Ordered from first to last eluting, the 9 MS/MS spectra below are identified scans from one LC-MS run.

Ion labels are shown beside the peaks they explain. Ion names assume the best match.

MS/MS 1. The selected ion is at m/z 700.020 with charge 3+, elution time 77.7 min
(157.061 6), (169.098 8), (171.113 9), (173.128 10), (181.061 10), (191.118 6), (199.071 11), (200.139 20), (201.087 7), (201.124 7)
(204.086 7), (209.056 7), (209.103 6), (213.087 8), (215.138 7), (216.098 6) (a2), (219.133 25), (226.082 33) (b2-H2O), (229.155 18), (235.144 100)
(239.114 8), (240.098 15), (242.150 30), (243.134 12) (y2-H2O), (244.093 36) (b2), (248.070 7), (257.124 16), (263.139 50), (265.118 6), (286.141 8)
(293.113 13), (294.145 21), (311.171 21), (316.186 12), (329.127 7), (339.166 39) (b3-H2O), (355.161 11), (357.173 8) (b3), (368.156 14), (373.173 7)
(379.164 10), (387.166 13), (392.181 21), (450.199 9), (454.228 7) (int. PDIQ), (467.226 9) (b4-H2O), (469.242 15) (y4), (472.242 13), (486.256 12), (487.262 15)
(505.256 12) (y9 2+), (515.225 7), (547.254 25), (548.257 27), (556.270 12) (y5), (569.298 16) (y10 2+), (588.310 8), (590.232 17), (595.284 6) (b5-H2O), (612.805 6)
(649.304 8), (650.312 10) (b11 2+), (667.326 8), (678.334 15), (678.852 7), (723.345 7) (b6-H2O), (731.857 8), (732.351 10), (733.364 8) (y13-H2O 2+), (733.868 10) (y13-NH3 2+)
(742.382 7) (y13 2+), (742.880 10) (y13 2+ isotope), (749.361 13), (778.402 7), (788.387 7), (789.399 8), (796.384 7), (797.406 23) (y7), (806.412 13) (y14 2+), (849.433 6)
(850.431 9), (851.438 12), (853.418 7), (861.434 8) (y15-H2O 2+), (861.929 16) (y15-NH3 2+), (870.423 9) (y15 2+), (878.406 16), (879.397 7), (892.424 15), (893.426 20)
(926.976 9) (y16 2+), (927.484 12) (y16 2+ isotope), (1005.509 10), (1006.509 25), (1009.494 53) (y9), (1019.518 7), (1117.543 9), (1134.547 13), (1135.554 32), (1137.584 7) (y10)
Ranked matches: {"ENLQQQFAKPDIQSHAEL isolated at M+2": 0.99}
Mods: none
From protein: procollagen-proline 3-dioxygenase (NEMVEDRAFT_v1g182009, A7RU51)
Position in protein: 483-500

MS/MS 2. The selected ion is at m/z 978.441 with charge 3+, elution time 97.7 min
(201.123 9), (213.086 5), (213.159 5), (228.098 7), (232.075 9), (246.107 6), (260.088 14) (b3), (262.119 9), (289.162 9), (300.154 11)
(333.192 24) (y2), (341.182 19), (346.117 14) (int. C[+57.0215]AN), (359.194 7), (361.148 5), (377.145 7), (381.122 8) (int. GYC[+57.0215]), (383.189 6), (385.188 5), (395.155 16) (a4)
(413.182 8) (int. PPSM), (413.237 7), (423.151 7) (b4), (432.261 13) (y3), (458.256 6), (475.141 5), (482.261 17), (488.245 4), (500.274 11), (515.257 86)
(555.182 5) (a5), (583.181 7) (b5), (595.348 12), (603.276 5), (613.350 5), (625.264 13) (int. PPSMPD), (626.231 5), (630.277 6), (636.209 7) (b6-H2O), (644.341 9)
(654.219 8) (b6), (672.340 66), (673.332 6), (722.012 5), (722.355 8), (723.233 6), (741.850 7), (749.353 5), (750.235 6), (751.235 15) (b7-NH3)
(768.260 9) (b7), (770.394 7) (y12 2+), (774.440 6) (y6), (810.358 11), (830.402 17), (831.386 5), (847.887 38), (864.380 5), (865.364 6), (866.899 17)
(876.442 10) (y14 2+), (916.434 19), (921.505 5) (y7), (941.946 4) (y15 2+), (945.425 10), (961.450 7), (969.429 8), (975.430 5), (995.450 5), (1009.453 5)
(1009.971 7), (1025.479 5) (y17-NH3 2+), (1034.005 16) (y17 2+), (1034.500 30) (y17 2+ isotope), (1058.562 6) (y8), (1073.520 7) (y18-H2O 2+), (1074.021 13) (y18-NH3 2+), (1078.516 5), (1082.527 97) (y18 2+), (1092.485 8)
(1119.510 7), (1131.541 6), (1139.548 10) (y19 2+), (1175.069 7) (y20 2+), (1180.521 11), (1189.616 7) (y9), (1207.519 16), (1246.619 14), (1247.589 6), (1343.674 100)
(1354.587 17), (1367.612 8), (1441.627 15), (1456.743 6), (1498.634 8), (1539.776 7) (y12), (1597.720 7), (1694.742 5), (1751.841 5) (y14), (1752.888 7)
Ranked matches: {"SDGYC[+57.0215]ANPPSMPDHNVMHFTQIVWK isolated at M+2": 0.99}
Mods: carbamidomethylation on C5
From protein: SCP domain-containing protein (NEMVEDRAFT_v1g120998, A7SJW5)
Position in protein: 84-108

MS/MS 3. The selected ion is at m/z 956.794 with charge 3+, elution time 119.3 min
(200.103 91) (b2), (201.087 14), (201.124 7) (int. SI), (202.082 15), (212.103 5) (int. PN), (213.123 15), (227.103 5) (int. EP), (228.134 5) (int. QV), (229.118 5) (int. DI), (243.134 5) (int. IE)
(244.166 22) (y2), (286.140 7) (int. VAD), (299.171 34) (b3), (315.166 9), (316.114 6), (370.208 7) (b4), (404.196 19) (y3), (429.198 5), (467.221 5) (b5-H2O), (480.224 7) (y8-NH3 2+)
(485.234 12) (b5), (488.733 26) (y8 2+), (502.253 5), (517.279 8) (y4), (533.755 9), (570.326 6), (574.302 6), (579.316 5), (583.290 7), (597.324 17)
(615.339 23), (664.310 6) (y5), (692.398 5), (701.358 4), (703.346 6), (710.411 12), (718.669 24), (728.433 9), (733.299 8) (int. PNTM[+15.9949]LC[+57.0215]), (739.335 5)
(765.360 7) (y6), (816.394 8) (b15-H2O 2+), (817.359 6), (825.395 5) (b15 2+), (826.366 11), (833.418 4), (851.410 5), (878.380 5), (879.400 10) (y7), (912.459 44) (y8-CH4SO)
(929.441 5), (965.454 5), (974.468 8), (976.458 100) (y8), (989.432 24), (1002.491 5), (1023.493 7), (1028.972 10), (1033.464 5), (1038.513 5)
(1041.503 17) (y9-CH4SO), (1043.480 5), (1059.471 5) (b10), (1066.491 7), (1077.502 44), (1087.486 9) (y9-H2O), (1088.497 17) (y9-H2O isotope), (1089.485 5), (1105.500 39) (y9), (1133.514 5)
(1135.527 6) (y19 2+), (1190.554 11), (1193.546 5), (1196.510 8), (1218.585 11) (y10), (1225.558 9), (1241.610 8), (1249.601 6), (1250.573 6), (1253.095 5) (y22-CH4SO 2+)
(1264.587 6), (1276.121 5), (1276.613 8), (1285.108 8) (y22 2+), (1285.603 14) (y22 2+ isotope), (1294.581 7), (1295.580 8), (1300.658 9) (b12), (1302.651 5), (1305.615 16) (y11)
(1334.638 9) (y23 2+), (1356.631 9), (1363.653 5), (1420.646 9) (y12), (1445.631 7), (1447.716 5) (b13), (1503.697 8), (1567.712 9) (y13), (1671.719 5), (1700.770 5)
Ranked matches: {"AQVADINTMDKLFDSIEPNTM[+15.9949]LC[+57.0215]PK isolated at M+1": 0.99}
Mods: oxidation on M21 and carbamidomethylation on C23
From protein: Acid phosphatase (NEMVEDRAFT_v1g239170, A7RLP2)
Position in protein: 184-208

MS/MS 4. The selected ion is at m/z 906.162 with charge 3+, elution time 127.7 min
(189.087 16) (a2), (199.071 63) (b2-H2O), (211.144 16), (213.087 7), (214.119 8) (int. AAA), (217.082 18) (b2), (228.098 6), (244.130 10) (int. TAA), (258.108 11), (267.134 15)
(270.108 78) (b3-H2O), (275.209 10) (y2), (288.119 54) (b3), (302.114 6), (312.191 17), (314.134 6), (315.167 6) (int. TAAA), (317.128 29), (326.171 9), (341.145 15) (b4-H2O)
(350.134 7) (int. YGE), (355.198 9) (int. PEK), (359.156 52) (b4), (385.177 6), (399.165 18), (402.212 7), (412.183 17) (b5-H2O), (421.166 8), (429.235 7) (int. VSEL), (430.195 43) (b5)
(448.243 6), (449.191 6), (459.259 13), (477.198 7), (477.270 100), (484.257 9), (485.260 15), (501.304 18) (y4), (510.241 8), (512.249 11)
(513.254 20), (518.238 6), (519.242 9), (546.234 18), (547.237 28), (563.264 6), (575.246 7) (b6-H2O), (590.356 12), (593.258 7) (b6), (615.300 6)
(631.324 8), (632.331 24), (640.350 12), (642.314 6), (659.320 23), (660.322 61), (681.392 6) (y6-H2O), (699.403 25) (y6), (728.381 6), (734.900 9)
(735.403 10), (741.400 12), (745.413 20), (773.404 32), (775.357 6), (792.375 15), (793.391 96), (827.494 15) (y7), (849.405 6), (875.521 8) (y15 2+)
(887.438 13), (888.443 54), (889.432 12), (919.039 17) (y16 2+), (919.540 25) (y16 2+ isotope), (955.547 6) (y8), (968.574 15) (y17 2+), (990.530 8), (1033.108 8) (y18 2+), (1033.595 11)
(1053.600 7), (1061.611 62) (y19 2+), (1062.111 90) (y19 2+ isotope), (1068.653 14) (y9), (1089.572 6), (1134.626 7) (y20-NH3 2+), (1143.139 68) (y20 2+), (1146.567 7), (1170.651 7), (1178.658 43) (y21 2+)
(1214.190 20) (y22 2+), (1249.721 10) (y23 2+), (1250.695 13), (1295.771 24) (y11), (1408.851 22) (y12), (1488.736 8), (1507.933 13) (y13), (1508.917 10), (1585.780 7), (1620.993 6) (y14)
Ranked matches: {"DTAAAYGEVSELVINILQKPTPEKK isolated at M+2": 0.99}
Mods: none
From protein: Talin (NEMVEDRAFT_v1g159935, A7RL15)
Position in protein: 2261-2285

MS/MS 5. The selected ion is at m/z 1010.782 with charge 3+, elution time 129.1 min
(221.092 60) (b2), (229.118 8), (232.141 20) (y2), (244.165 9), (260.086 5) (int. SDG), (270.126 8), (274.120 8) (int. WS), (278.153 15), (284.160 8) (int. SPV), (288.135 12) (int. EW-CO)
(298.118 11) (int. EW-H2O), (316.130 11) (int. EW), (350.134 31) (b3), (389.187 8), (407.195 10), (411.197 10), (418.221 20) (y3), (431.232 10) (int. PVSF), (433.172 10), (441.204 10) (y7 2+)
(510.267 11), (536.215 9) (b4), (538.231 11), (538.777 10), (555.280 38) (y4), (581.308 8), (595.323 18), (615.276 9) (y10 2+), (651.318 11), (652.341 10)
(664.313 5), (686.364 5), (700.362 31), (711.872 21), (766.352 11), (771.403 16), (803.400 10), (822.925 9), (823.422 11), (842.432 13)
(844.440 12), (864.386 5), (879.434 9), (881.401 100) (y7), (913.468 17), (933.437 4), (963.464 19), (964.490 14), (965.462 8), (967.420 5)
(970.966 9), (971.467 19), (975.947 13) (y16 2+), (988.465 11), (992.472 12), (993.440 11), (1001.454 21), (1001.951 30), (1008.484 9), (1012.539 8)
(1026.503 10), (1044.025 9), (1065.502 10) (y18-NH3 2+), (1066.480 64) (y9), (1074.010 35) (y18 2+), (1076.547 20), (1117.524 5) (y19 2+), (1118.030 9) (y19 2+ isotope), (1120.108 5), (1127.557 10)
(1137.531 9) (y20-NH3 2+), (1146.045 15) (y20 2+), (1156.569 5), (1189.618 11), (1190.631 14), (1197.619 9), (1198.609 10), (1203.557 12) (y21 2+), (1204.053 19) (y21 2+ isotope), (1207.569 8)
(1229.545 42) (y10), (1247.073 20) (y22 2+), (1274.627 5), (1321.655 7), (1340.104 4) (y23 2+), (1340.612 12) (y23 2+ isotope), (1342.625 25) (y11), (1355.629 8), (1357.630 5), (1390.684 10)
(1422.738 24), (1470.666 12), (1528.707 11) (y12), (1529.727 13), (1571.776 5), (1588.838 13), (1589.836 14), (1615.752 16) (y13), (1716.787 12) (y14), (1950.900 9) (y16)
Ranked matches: {"GYEWSDGSPVSFTSWLYGQPNDHWGR isolated at M+2": 0.99}
Mods: none
From protein: Macrophage mannose receptor 1-like (NEMVEDRAFT_v1g196785, A7RGD7)
Position in protein: 1860-1885

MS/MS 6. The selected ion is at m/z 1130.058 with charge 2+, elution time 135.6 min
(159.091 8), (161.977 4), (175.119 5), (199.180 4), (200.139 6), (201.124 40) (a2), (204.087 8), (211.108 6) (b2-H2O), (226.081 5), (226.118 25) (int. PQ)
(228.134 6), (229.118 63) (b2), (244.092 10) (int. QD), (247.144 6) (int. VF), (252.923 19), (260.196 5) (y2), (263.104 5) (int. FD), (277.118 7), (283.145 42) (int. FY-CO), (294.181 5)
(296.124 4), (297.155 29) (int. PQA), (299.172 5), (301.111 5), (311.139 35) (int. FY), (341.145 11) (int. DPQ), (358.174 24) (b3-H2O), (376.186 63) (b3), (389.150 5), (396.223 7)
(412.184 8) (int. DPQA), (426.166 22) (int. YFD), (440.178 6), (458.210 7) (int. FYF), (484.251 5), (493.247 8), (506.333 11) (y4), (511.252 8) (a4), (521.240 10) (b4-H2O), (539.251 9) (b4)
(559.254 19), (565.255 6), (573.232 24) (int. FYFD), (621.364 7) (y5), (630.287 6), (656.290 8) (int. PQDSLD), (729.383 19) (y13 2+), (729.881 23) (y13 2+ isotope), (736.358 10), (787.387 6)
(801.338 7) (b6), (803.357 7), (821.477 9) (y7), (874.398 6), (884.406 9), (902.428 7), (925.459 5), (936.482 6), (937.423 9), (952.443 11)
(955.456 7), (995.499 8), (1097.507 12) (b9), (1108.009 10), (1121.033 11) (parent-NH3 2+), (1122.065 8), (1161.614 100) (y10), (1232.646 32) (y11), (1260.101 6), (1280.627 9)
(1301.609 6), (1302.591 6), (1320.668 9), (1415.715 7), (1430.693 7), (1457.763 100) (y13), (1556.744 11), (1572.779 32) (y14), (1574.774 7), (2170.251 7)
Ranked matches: {"EVFYFDPQAPQDSLDFVIK isolated at M+1": 0.99}
Mods: none
From protein: Uncharacterized protein (NEMVEDRAFT_v1g162410, A7RT80)
Position in protein: 58-76

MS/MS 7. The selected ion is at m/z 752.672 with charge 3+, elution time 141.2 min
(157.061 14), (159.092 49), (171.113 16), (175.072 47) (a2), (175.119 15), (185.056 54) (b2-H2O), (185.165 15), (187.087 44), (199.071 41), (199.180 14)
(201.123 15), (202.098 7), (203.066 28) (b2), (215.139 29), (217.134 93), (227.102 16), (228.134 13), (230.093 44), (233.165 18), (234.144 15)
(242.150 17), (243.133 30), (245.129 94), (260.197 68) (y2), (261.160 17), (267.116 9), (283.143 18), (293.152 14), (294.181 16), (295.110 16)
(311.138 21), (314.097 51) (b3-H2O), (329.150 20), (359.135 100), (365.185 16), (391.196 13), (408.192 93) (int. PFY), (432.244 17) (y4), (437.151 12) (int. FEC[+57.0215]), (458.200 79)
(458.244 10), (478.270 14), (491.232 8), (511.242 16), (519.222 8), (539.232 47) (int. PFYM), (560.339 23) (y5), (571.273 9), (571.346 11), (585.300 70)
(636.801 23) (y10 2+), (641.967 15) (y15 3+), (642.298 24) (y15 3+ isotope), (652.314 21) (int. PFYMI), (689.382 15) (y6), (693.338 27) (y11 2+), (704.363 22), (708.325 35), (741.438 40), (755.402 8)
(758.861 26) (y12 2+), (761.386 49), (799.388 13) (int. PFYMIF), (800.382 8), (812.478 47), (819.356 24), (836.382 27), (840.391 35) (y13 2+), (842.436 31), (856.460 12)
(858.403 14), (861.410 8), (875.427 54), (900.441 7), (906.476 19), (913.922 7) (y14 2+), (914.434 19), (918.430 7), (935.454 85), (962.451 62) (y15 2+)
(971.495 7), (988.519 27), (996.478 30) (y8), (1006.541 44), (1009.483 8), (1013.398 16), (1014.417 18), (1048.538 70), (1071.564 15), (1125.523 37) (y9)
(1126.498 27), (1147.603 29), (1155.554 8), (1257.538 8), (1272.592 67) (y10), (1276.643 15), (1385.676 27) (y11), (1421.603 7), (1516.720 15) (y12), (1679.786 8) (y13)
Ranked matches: {"DSEPFYMIFEC[+57.0215]FEKGDLK isolated at M+1": 0.99}
Mods: carbamidomethylation on C11
From protein: Tyrosine-protein kinase receptor (NEMVEDRAFT_v1g229403, A7S4Y9)
Position in protein: 79-96

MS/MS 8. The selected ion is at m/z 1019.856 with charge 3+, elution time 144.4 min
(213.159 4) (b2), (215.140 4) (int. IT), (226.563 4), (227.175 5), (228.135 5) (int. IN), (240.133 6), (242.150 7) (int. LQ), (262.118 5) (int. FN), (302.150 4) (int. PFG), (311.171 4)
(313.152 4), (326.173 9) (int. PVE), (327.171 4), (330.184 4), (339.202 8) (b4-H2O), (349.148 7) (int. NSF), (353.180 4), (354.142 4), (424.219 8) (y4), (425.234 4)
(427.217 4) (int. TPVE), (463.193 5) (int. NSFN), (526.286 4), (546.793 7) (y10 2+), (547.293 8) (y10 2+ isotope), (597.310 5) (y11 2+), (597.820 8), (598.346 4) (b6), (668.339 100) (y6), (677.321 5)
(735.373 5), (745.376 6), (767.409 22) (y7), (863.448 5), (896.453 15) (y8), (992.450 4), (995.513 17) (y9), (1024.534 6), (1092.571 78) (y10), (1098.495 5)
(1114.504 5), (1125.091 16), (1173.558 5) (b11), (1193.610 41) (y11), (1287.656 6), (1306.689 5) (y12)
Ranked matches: {"VIGSLQAGTC[+57.0215]WINSFNITPVEVPFGGYK isolated at M+3": 0.85, "anything else": 0.15}
Mods: carbamidomethylation on C10
From protein: Aldehyde dehydrogenase domain-containing protein (NEMVEDRAFT_v1g192075, A7SPJ4)
Position in protein: 405-432

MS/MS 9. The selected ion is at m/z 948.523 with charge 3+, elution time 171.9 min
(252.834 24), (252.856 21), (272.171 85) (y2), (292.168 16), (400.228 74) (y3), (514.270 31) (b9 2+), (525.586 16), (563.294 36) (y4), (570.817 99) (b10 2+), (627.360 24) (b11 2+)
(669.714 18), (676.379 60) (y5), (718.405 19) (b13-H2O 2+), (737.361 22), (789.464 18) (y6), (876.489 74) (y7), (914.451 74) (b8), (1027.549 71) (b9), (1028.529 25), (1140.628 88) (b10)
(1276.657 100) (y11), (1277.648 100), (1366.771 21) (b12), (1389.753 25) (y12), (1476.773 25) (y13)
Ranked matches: {"DITREEAVLILLSLGDEVSLLYQPR isolated at M+1": 0.99}
Mods: none
From protein: Tight junction protein ZO-1 (NEMVEDRAFT_v1g242549, A7S398)
Position in protein: 87-111

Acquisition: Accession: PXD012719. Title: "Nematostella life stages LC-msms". The origin of the sample is Nematostella vectensis. Proteins were cut into peptides with trypsin. Peptides were fragmented with HCD and the spectra were recorded on Q Exactive.